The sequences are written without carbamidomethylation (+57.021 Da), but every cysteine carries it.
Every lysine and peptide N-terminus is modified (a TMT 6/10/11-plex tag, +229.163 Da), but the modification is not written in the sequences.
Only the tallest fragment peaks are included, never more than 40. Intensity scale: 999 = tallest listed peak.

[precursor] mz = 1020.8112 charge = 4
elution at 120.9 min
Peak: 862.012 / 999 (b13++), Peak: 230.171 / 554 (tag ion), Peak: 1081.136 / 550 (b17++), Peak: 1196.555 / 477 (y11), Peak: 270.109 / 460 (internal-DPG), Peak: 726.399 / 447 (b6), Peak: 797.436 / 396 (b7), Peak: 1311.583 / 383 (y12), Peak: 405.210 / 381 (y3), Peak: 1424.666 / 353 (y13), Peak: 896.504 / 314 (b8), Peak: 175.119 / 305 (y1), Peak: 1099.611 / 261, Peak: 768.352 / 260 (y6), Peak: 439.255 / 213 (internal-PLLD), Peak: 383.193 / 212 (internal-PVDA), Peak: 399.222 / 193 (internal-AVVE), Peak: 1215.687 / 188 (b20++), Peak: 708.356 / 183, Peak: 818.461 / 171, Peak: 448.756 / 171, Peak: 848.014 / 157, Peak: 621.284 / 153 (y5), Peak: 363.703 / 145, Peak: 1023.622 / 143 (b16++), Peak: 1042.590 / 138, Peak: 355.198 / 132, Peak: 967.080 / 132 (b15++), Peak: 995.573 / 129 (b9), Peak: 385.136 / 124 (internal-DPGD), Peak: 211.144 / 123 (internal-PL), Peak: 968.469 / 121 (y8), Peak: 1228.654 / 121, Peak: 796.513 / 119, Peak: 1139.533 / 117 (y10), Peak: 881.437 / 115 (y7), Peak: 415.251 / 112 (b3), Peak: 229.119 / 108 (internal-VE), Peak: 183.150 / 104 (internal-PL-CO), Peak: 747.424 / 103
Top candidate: AGGPVDAVVEQLKPLLDPGDLIIDGGNSLFTDTER [0.99]
PTMs: only the fixed ones; Formula: C175[13C]8H297N43[15N]2O59; Theoretical neutral mass: 4079.1832 Da; Mass error: +7.9 ppm; Observed mass: 4079.216 Da; Stretches of unproven order: A1-G3, P4-D6, E10-K13, P14-L15, P18-D20, G26-N27, T31-D32, T33-E34
Apparently also in the isolation window: LAEGFACGSGQVIAELEGPLASLLSGER/3 at m/z 1020.88, with 747.424 b5; 818.461 b6; 1042.590 y10; 1099.611 y11; 1228.654 y12

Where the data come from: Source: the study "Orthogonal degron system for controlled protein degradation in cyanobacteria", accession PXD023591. The origin of the sample is Synechococcus elongatus PCC 7942 = FACHB-805. Experimental condition: strain: PCC 7942; method: TMT labelling, nanoLC-MS/MS Q Exactive HF-X, HCD DDA; mixed conditions: uninduced, 2 h induced, 4 h induced degron system (3 replicates each). enzyme=trypsin.